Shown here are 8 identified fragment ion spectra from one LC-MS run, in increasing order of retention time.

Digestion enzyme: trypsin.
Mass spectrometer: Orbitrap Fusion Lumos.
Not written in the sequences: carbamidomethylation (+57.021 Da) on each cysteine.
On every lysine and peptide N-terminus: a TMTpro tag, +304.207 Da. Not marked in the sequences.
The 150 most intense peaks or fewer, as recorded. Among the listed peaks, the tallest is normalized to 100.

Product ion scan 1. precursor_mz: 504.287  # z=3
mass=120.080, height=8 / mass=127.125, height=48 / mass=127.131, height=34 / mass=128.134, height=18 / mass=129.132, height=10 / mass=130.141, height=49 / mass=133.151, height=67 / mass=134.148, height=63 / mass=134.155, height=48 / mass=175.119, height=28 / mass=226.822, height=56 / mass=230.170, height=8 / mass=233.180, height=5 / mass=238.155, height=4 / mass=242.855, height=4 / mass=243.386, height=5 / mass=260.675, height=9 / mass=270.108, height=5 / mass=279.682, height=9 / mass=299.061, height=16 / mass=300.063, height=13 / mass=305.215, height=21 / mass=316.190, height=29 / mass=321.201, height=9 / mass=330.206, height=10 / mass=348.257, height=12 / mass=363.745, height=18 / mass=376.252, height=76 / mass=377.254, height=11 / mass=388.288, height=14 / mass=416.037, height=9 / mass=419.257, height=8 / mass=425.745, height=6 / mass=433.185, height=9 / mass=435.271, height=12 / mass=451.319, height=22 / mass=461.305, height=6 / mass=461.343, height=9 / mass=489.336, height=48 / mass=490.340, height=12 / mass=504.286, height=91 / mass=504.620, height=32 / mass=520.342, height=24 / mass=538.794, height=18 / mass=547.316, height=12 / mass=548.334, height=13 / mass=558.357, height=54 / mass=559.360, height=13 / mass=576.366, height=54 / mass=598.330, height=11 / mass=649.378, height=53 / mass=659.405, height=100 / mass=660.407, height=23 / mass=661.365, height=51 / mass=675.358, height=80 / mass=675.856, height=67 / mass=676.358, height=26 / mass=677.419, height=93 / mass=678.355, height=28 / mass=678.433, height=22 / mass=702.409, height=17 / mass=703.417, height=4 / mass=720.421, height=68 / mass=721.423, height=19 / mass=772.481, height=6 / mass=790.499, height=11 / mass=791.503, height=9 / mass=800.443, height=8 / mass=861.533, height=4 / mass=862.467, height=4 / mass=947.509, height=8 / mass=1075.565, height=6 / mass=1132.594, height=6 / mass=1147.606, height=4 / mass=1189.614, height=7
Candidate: GGQFRPEFLR
Confidence: probable, 90%
Other possibilities: none found
Formula: C63[13C]7H108N18[15N]2O17
Peak identities: 120.080: imm. F, 127.125: reporter ion, 127.131: reporter ion, 128.134: reporter ion, 129.132: reporter ion, 130.141: reporter ion, 133.151: reporter ion, 134.148: reporter ion, 134.155: reporter ion, 175.119: y1, 305.215: whole tag, 419.257: b2, 425.745: b5²⁺, 435.271: y3, 504.286: precursor³⁺, 504.620: precursor³⁺ 13C, 538.794: b7²⁺, 547.316: b3, 661.365: y5, 800.443: y6-NH3, 947.509: y7-NH3, 1075.565: y8-NH3, 1132.594: y9-NH3

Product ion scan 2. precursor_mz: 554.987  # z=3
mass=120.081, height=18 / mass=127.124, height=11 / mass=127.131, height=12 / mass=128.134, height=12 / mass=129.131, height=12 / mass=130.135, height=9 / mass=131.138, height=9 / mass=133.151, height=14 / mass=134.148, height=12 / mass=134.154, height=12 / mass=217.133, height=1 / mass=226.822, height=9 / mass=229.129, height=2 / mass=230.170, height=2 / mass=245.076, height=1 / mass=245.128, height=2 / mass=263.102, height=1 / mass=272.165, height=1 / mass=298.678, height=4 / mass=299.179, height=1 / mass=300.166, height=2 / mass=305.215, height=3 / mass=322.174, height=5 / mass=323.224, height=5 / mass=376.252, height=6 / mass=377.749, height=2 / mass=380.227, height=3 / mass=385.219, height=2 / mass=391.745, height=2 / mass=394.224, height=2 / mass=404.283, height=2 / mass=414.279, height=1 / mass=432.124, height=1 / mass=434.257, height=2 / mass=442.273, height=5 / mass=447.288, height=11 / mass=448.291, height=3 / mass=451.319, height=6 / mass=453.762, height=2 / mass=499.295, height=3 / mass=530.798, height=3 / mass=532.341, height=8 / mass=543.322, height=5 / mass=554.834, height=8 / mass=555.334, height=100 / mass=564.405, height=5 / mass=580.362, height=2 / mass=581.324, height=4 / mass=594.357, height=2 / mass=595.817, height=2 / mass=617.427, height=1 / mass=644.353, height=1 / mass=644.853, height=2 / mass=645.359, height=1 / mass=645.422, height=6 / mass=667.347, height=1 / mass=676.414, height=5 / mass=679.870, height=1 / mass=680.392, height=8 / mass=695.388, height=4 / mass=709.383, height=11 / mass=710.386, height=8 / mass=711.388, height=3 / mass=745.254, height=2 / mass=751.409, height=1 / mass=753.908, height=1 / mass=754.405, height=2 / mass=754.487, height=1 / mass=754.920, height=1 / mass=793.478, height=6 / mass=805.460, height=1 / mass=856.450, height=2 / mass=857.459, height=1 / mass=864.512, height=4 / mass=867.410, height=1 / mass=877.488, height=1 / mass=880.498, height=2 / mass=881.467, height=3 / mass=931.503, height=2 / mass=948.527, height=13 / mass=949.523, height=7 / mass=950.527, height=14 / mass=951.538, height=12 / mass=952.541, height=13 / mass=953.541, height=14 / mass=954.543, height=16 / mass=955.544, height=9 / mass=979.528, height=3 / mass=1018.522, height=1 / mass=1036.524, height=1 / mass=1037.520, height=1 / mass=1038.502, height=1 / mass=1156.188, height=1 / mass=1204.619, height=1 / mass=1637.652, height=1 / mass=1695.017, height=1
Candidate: VQLHWDEK
Confidence: probable, 90%
Other possibilities: none found
Formula: C64[13C]14H121N15[15N]4O20
Peak identities: 127.124: reporter ion, 127.131: reporter ion, 128.134: reporter ion, 129.131: reporter ion, 130.135: reporter ion, 131.138: reporter ion, 133.151: reporter ion, 134.148: reporter ion, 134.154: reporter ion, 305.215: whole tag, 391.745: b4²⁺, 404.283: b1, 451.319: y1, 532.341: b2, 580.362: y2, 617.427: a3, 645.422: b3, 695.388: y3, 881.467: y4, 1018.522: y5

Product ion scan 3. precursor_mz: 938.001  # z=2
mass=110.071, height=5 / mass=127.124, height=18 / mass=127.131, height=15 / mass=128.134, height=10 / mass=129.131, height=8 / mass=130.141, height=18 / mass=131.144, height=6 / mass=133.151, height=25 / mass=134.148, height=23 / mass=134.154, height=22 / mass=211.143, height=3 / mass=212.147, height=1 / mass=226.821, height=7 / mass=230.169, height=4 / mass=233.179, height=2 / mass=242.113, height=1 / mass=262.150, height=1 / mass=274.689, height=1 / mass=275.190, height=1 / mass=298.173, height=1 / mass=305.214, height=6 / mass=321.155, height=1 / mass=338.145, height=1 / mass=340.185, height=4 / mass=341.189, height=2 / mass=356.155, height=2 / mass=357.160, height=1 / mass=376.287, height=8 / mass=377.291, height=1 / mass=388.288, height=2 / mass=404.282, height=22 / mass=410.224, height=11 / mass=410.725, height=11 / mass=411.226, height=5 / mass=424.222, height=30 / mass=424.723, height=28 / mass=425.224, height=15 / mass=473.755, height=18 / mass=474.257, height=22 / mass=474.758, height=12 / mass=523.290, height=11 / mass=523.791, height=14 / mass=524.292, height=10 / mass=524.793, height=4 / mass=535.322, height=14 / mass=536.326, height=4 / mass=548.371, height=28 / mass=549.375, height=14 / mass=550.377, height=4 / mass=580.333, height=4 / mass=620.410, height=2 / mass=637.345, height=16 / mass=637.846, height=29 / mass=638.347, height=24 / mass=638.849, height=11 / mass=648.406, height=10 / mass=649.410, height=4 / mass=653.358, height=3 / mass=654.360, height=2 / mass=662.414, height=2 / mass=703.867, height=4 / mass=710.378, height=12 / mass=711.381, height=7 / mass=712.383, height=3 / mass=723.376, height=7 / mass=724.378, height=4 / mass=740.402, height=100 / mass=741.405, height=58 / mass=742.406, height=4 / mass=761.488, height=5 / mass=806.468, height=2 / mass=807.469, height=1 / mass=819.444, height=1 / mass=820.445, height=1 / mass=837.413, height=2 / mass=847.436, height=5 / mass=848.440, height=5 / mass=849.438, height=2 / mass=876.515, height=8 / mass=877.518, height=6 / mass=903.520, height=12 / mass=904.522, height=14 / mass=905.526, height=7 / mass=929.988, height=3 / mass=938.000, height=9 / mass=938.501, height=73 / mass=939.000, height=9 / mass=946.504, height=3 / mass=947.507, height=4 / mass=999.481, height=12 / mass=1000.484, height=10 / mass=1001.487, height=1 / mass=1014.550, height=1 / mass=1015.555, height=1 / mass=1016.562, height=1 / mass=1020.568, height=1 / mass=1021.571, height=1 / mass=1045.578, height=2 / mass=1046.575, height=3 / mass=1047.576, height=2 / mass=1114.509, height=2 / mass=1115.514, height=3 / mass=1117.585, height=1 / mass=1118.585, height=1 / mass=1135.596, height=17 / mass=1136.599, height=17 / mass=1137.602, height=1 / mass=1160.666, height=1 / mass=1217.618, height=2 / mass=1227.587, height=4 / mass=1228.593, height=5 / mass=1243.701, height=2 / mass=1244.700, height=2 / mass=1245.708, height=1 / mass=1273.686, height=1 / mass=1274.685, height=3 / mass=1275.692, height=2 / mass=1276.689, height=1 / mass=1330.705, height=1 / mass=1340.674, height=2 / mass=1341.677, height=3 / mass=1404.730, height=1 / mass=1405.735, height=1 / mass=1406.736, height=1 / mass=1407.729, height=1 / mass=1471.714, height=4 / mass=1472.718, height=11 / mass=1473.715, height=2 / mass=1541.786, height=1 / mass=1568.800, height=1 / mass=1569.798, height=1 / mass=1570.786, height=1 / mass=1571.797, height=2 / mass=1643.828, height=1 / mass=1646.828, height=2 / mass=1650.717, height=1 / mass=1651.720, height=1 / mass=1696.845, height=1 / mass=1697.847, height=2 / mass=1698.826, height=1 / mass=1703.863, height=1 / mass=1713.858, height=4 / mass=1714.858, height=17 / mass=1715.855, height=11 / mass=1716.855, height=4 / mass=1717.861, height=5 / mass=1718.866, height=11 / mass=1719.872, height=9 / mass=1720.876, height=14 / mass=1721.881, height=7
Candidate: VMILDSGDPNGPLSR
Confidence: probable, 90%
Other possibilities: none found
Formula: C74[13C]7H136N20[15N]2O26S
Peak identities: 127.124: reporter ion, 127.131: reporter ion, 128.134: reporter ion, 129.131: reporter ion, 130.141: reporter ion, 131.144: reporter ion, 133.151: reporter ion, 134.148: reporter ion, 134.154: reporter ion, 262.150: y2, 298.173: internal PLS, 305.214: whole tag, 376.287: a1, 377.291: a1 13C, 404.282: b1, 535.322: b2, 536.326: b2 13C, 620.410: a3, 648.406: b3, 649.410: b3 13C, 723.376: y7-NH3, 724.378: y7-NH3 13C, 740.402: y7, 741.405: y7 13C, 742.406: y7 13C2, 761.488: b4, 837.413: y8-H2O, 876.515: b5, 877.518: b5 13C, 938.000: precursor²⁺, 999.481: y10, 1000.484: y10 13C, 1001.487: y10 13C2, 1020.568: b7, 1021.571: b7 13C, 1114.509: y11, 1115.514: y11 13C, 1117.585: b8-H2O, 1118.585: b8-H2O 13C, 1135.596: b8, 1136.599: b8 13C, 1137.602: b8 13C2, 1227.587: y12, 1228.593: y12 13C, 1340.674: y13, 1341.677: y13 13C, 1471.714: y14
Looks chimeric with: GQYGHVVIDMYPLEPGSNPK, charge 3, m/z 937.17; its peaks: 548.371: y2, 653.358: b3, 662.414: y3, 710.378: b4, 806.468: y5, 847.436: b5, 903.520: y6, 946.504: b6, 1273.686: b9, 1404.730: b10

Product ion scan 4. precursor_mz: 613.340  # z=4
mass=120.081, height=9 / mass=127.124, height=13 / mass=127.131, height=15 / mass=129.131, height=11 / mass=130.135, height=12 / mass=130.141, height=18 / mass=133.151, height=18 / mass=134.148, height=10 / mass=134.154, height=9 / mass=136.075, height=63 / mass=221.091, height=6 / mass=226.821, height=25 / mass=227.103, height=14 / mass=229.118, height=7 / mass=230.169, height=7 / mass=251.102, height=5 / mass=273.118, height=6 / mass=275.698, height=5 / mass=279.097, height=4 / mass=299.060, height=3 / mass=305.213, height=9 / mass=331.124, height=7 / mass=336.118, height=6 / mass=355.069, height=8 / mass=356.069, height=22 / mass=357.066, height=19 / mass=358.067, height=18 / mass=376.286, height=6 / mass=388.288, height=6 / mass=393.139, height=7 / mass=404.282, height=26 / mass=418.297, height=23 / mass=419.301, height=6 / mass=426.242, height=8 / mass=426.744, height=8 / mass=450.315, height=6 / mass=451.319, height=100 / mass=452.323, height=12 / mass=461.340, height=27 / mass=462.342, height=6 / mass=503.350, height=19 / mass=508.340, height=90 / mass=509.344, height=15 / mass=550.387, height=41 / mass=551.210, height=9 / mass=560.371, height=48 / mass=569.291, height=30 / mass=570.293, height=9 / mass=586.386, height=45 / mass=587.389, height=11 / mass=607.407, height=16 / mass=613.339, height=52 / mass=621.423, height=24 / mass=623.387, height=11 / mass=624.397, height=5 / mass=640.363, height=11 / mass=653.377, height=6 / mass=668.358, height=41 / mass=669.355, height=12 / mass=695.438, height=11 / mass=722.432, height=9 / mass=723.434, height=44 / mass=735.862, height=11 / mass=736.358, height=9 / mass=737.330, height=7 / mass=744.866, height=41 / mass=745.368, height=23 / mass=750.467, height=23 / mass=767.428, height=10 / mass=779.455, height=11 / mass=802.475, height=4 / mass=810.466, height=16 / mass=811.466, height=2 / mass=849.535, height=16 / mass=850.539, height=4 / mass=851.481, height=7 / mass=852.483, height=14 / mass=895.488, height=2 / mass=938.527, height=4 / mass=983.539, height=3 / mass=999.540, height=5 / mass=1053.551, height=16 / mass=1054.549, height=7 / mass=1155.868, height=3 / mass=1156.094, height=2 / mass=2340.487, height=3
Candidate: VVGYSQDYSNAIVEAVK
Confidence: secure, 99%
Other possibilities: none found
Formula: C98[13C]14H178N22[15N]4O34
Peak identities: 127.124: reporter ion, 127.131: reporter ion, 129.131: reporter ion, 130.135: reporter ion, 130.141: reporter ion, 133.151: reporter ion, 134.148: reporter ion, 134.154: reporter ion, 136.075: imm. Y, 221.091: internal GY, 229.118: internal VE, 251.102: internal YS, 273.118: internal SNA, 275.698: y2²⁺, 279.097: internal DY, 305.213: whole tag, 331.124: internal SQD, 376.286: a1, 404.282: b1, 451.319: y1, 452.323: y1 13C, 503.350: b2, 550.387: y2, 560.371: b3, 613.339: precursor⁴⁺, 621.423: y3, 695.438: a4, 723.434: b4, 750.467: y4, 810.466: b5, 811.466: b5 13C, 849.535: y5, 850.539: y5 13C, 938.527: b6, 1053.551: b7, 1054.549: b7 13C

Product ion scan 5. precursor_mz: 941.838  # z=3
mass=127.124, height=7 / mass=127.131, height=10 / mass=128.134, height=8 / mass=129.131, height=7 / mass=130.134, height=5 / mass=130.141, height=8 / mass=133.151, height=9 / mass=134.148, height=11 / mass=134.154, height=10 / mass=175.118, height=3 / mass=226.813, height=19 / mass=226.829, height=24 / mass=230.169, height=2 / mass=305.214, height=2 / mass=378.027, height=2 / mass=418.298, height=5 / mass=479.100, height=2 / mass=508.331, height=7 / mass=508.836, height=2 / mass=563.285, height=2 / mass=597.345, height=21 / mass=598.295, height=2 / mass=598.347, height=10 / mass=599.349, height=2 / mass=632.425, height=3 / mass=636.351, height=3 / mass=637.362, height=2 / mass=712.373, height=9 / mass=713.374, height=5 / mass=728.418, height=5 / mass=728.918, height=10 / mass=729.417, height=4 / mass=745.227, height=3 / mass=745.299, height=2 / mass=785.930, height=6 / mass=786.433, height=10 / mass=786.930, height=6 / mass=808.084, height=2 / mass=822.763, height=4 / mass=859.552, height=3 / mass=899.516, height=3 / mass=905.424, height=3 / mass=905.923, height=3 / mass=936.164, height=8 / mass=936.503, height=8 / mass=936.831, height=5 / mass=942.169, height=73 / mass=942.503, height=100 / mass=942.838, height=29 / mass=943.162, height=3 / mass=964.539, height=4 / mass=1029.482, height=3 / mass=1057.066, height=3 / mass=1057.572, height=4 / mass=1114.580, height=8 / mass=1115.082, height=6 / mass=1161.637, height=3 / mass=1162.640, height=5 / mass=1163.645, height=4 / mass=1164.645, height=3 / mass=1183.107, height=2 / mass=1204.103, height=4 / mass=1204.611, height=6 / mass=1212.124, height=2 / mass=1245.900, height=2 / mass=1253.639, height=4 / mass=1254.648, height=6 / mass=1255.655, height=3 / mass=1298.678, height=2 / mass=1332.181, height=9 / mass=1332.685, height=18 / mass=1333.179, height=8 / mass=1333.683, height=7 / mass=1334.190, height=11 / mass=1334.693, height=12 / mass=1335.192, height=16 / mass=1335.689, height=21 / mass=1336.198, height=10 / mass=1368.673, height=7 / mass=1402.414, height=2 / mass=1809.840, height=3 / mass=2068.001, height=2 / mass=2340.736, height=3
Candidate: LTIQVRPPMDDLLEADDHTIAR
Confidence: probable, 90%
Other possibilities: none found
Formula: C116[13C]7H204N32[15N]2O39S
Peak identities: 127.124: reporter ion, 127.131: reporter ion, 128.134: reporter ion, 129.131: reporter ion, 130.134: reporter ion, 130.141: reporter ion, 133.151: reporter ion, 134.148: reporter ion, 134.154: reporter ion, 175.118: y1, 305.214: whole tag, 418.298: b1, 508.331: b6²⁺, 508.836: b6²⁺ 13C, 597.345: y5, 598.347: y5 13C, 599.349: y5 13C2, 632.425: b3, 712.373: y6, 713.374: y6 13C, 728.418: b10²⁺, 785.930: b11²⁺, 786.433: b11²⁺ 13C, 786.930: b11²⁺ 13C2, 859.552: b5, 936.164: precursor-NH3³⁺, 936.503: precursor-NH3³⁺ 13C, 936.831: precursor-NH3³⁺ 13C2, 1253.639: y11, 1368.673: y12

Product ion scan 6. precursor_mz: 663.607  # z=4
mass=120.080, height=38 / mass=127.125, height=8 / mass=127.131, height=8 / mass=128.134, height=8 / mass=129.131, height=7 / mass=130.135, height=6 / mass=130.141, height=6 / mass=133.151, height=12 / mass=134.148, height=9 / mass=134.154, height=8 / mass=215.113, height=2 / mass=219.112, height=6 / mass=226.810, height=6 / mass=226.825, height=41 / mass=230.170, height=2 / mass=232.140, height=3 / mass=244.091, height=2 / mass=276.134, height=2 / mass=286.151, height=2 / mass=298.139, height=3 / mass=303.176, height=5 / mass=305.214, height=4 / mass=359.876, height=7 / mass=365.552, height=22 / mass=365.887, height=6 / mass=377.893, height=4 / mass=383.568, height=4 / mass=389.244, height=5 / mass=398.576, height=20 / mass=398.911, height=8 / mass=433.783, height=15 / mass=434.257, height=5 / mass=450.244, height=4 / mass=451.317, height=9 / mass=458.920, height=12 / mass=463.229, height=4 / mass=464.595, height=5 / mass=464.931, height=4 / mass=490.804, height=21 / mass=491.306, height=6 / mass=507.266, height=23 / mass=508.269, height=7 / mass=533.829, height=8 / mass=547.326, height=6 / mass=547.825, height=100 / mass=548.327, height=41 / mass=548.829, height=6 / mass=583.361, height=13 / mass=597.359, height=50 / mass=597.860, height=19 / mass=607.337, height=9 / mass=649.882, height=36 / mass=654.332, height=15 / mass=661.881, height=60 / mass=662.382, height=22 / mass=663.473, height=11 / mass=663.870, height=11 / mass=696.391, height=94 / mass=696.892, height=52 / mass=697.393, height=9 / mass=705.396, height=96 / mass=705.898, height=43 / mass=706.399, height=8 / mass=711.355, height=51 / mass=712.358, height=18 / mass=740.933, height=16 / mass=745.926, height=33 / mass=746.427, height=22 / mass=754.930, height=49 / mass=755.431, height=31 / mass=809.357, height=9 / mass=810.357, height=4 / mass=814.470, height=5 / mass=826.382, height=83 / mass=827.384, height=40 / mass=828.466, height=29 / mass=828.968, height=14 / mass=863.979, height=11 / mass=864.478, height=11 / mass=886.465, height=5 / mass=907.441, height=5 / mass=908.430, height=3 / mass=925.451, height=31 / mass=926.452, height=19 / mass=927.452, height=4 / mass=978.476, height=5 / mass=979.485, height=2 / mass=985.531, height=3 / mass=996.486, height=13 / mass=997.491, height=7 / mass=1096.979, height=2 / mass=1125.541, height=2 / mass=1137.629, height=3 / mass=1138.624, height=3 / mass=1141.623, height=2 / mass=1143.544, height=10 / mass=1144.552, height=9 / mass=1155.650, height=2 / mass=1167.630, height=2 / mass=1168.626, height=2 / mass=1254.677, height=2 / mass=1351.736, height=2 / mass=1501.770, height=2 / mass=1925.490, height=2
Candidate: EKNNVESVFAVNGFGFAGR as its M+1 isotope
Confidence: probable, 90%
Other possibilities: none found
Formula: C107[13C]14H186N28[15N]4O34
Peak identities: 120.080: imm. F, 127.125: reporter ion, 127.131: reporter ion, 128.134: reporter ion, 129.131: reporter ion, 130.135: reporter ion, 130.141: reporter ion, 133.151: reporter ion, 134.148: reporter ion, 134.154: reporter ion, 215.113: y2-NH3, 219.112: internal FA, 232.140: y2, 276.134: internal GFA, 286.151: y3-NH3, 303.176: y3, 305.214: whole tag, 433.783: b2²⁺, 434.257: b1, 450.244: y4, 490.804: b3²⁺, 491.306: b3²⁺ 13C, 507.266: y5, 508.269: y5 13C, 547.825: b4²⁺, 548.327: b4²⁺ 13C, 548.829: b4²⁺ 13C2, 597.359: b5²⁺, 597.860: b5²⁺ 13C, 654.332: y6, 661.881: b6²⁺, 662.382: b6²⁺ 13C, 696.391: b7-H2O²⁺, 696.892: b7-H2O²⁺ 13C, 697.393: b7-H2O²⁺ 13C2, 705.396: b7²⁺, 705.898: b7²⁺ 13C, 706.399: b7²⁺ 13C2, 711.355: y7, 712.358: y7 13C, 745.926: b8-H2O²⁺, 746.427: b8-H2O²⁺ 13C, 754.930: b8²⁺, 755.431: b8²⁺ 13C, 828.466: b9²⁺, 828.968: b9²⁺ 13C, 863.979: b10²⁺, 864.478: b10²⁺ 13C, 907.441: y9-NH3, 978.476: y10-NH3, 979.485: y10-NH3 13C, 1125.541: y11-NH3

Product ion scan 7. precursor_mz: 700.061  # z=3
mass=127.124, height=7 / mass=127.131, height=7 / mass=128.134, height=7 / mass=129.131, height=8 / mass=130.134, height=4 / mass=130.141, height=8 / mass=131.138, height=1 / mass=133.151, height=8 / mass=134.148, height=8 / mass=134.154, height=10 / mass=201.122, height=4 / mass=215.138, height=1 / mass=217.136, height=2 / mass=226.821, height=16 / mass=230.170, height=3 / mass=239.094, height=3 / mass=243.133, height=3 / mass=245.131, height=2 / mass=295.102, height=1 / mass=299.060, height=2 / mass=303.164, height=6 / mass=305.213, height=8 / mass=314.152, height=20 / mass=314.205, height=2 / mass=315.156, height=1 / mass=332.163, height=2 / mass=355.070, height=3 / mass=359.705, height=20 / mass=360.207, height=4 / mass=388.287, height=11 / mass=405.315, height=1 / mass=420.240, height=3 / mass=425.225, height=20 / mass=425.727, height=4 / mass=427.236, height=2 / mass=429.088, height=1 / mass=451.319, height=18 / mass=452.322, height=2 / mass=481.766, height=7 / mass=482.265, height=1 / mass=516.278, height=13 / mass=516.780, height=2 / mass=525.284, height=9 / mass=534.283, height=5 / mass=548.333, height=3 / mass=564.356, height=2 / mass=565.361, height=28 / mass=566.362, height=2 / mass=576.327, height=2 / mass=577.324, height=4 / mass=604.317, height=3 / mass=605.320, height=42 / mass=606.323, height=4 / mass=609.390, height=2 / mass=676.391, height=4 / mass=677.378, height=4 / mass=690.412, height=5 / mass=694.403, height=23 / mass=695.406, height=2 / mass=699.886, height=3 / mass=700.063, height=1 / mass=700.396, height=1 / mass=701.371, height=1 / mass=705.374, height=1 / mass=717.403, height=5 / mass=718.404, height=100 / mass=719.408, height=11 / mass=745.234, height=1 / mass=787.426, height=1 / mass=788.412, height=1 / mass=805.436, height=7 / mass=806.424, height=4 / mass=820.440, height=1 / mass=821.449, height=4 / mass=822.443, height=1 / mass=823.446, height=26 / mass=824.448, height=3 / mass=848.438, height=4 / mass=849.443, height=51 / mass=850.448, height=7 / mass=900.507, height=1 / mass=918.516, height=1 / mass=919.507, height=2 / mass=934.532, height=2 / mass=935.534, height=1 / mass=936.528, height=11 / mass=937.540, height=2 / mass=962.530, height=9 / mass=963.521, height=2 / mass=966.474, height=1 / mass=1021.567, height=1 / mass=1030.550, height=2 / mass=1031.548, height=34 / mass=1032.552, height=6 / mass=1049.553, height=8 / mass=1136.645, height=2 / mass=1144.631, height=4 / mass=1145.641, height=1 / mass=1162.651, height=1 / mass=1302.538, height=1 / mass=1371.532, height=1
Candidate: DNALMLSLLEENK
Confidence: secure, 99%
Other possibilities: none found
Formula: C79[13C]14H158N18[15N]4O29S
Peak identities: 127.124: reporter ion, 127.131: reporter ion, 128.134: reporter ion, 129.131: reporter ion, 130.134: reporter ion, 130.141: reporter ion, 131.138: reporter ion, 133.151: reporter ion, 134.148: reporter ion, 134.154: reporter ion, 201.122: internal LS, 215.138: internal LE-CO, 217.136: internal LM-CO, 243.133: internal LE, 245.131: internal LM, 305.213: whole tag, 314.152: internal MLS-H2O, 314.205: internal LSL, 315.156: internal MLS-H2O 13C, 332.163: internal MLS, 420.240: b1, 451.319: y1, 452.322: y1 13C, 516.278: b2-H2O, 534.283: b2, 548.333: y2-NH3, 565.361: y2, 566.362: y2 13C, 577.324: a3, 605.320: b3, 606.323: b3 13C, 676.391: y3-H2O, 677.378: y3-NH3, 690.412: a4, 694.403: y3, 695.406: y3 13C, 700.063: precursor³⁺, 700.396: precursor³⁺ 13C, 718.404: b4, 719.408: b4 13C, 805.436: y4-H2O, 806.424: y4-NH3, 821.449: a5, 823.446: y4, 824.448: y4 13C, 849.443: b5, 850.448: b5 13C, 918.516: y5-H2O, 919.507: y5-NH3, 934.532: a6, 935.534: a6 13C, 936.528: y5, 962.530: b6, 1021.567: a7, 1031.548: b7-H2O, 1032.552: b7-H2O 13C, 1049.553: b7, 1136.645: y7, 1144.631: b8-H2O, 1145.641: b8-H2O 13C, 1162.651: b8

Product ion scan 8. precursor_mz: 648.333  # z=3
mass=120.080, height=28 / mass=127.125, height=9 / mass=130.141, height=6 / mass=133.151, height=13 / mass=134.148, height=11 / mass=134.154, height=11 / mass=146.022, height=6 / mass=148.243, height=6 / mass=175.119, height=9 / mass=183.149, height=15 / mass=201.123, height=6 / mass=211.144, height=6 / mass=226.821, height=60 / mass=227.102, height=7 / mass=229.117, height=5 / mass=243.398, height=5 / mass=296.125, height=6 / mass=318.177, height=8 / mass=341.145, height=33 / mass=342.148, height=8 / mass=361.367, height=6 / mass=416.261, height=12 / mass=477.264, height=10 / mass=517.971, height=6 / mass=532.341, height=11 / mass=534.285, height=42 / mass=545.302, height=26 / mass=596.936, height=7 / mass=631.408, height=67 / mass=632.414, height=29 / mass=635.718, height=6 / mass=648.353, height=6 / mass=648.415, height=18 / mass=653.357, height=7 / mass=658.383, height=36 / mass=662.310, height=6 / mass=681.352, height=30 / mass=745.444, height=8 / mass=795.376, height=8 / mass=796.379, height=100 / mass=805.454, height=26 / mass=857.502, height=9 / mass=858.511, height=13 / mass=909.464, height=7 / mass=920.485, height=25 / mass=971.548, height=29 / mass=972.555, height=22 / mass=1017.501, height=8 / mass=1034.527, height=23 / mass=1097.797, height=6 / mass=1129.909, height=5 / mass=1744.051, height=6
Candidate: GDGFDLNDFLEQLR
Confidence: secure, 99%
Other possibilities: none found
Formula: C80[13C]7H132N20[15N]2O28
Peak identities: 120.080: imm. F, 127.125: reporter ion, 130.141: reporter ion, 133.151: reporter ion, 134.148: reporter ion, 134.154: reporter ion, 175.119: y1, 201.123: internal DL-CO, 229.117: internal DL, 416.261: y3, 477.264: b2, 534.285: b3, 545.302: y4, 653.357: a4, 658.383: y5, 681.352: b4, 796.379: b5, 805.454: y6, 909.464: b6, 920.485: y7, 1017.501: y8-NH3, 1034.527: y8